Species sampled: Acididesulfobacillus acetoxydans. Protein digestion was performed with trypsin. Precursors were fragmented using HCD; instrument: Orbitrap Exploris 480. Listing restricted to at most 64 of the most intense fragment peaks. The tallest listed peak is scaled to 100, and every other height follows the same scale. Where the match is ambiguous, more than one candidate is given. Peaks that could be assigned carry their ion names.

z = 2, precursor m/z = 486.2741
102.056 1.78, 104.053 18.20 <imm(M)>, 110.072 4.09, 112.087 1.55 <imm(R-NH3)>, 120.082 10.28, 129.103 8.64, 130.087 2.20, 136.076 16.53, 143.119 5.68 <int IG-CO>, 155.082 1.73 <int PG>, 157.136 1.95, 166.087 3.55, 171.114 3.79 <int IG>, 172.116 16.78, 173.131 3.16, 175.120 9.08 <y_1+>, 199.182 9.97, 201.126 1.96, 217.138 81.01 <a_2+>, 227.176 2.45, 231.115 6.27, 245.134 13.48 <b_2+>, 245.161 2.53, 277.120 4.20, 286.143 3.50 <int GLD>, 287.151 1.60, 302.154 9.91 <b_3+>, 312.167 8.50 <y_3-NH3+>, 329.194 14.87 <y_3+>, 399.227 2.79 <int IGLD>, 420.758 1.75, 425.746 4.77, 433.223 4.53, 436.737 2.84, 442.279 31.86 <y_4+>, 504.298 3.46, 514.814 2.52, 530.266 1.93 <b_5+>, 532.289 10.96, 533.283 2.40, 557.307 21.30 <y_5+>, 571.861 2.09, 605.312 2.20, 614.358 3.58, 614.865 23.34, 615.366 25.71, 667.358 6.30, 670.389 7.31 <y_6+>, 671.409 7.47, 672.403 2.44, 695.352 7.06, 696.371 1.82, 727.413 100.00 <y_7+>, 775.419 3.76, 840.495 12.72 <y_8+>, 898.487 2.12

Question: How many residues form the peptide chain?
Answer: Length: 9 residues.

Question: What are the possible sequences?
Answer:
1. MIGLDIPGR | almost certain